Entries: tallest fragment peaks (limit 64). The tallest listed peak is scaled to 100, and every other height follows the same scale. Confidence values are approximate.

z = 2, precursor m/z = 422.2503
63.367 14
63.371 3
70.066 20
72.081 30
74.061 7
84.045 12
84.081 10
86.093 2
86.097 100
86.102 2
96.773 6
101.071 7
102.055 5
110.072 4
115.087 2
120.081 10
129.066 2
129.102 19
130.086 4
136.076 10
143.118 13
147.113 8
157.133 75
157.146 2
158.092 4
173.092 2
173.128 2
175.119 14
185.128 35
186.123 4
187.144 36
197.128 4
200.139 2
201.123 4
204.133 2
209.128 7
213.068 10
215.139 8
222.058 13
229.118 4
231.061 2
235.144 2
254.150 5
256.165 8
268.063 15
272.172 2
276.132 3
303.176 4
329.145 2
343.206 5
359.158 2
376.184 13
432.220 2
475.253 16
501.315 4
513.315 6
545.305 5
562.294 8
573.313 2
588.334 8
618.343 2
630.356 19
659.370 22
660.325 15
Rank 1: ALAIVNDK - firm
Modified residues: none | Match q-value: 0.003
Fragment annotation:
63.367 14 n/a
63.371 3 n/a
70.066 20 n/a
72.081 30 immonium V
74.061 7 n/a
84.045 12 n/a
84.081 10 immonium K-NH3
86.093 2 n/a
86.097 100 immonium L/I
86.102 2 n/a
96.773 6 n/a
101.071 7 n/a
102.055 5 n/a
110.072 4 n/a
115.087 2 n/a
120.081 10 n/a
129.066 2 n/a
129.102 19 y1-H2O
130.086 4 y1-NH3
136.076 10 n/a
143.118 13 n/a
147.113 8 y1
157.133 75 a2
157.146 2 n/a
158.092 4 n/a
173.092 2 n/a
173.128 2 n/a
175.119 14 n/a
185.128 35 b2
186.123 4 n/a
187.144 36 n/a
197.128 4 n/a
200.139 2 n/a
201.123 4 n/a
204.133 2 n/a
209.128 7 n/a
213.068 10 n/a
215.139 8 n/a
222.058 13 n/a
229.118 4 n/a
231.061 2 n/a
235.144 2 n/a
254.150 5 n/a
256.165 8 b3
268.063 15 n/a
272.172 2 n/a
276.132 3 n/a
303.176 4 n/a
329.145 2 internal VND
343.206 5 n/a
359.158 2 y3-NH3
376.184 13 y3
432.220 2 n/a
475.253 16 y4
501.315 4 n/a
513.315 6 n/a
545.305 5 n/a
562.294 8 n/a
573.313 2 n/a
588.334 8 y5
618.343 2 n/a
630.356 19 n/a
659.370 22 y6
660.325 15 n/a

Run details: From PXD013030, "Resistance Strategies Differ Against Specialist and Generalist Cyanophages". Sample details: organism: Synechococcus; treatment: cyanophage infection. Digest: trypsin. MS/MS on Q Exactive, fragmentation by HCD.